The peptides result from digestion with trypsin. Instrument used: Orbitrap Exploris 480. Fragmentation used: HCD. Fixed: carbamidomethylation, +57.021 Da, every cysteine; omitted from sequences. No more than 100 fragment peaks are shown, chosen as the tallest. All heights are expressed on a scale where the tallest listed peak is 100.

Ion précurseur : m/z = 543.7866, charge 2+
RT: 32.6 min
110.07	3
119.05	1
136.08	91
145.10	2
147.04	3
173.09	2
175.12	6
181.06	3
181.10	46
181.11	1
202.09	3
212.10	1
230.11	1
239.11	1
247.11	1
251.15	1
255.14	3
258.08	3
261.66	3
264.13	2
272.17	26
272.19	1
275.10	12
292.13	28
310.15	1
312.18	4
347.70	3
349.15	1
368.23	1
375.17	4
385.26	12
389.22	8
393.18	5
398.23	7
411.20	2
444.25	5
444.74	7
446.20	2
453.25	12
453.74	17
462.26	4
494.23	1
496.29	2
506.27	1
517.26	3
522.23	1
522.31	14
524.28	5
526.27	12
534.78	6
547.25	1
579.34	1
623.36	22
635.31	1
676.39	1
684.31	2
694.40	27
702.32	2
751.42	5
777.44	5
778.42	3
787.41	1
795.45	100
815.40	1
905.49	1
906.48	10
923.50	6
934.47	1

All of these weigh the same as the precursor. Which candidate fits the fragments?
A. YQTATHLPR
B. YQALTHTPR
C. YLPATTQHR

A, that is, YQTATHLPR. Looking at matched b and y ions, we get 17 for A, 8 for B and 3 for C.

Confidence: 99%
Marked peaks: imm. H (110.07), imm. Y (136.08), TA-CO internal (145.10), TA internal (173.09), y1 (175.12), QT-H2O internal (212.10), QT internal (230.11), TH internal (239.11), HL internal (251.15), y2-NH3 (255.14), y4 2+ (261.66), a2 (264.13), y2 (272.17), b2-NH3 (275.10), b2 (292.13), ATH internal (310.15), y5 2+ (312.18), y6 2+ (347.70), y3-NH3 (368.23), b3-H2O (375.17), y3 (385.26), y7-H2O 2+ (389.22), b3 (393.18), y7 2+ (398.23), TATH internal (411.20), b4-H2O (446.20), y8-H2O 2+ (453.25), y8-NH3 2+ (453.74), y8 2+ (462.26), y4 (522.31), precursor-H2O 2+ (534.78), b5-H2O (547.25), y5 (623.36), y6-H2O (676.39), b6-H2O (684.31), y6 (694.40), b6 (702.32), y7-H2O (777.44), y7-NH3 (778.42), a7 (787.41), y7 (795.45), b7 (815.40), y8-H2O (905.49), y8-NH3 (906.48), y8 (923.50)